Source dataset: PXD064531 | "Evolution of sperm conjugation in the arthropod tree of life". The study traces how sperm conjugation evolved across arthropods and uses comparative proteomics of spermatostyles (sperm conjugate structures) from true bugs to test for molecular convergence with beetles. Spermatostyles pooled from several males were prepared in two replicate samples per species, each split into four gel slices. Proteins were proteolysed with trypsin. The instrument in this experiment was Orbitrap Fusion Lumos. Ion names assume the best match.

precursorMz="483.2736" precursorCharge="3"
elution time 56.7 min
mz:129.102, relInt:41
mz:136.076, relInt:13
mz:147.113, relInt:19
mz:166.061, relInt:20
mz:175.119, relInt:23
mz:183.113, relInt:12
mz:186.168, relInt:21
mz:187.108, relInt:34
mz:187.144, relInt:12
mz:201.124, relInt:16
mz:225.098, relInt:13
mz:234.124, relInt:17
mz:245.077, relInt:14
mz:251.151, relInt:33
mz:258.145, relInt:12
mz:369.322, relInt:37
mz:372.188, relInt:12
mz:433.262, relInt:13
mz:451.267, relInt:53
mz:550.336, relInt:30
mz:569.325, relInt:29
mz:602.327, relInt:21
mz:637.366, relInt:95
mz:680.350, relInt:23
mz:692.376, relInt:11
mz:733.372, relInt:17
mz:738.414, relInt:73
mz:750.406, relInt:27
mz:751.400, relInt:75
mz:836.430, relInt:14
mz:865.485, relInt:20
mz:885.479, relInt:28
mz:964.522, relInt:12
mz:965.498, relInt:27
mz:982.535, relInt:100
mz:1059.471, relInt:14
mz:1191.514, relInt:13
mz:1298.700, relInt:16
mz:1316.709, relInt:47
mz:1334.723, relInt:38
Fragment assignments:
136.076  Y immonium
175.119  y1+
187.108  int SV
225.098  int HS
251.151  b2+
451.267  y3+
550.336  y4+
637.366  y5+
738.414  y6+
885.479  y7+
964.522  y8-H2O+
982.535  y8+
1316.709  y11-H2O+
1334.723  y11+
Possible peptides: {"IHSKPFTSVYIR": "99%"}
Mods: none
Elemental formula: C68H106N18O17
Matched intensity: 52%
Protein: Uncharacterized protein (g.29255, A0A1B6FNW6)
Position in protein: 676-687
Neutral mass: 1446.799 Da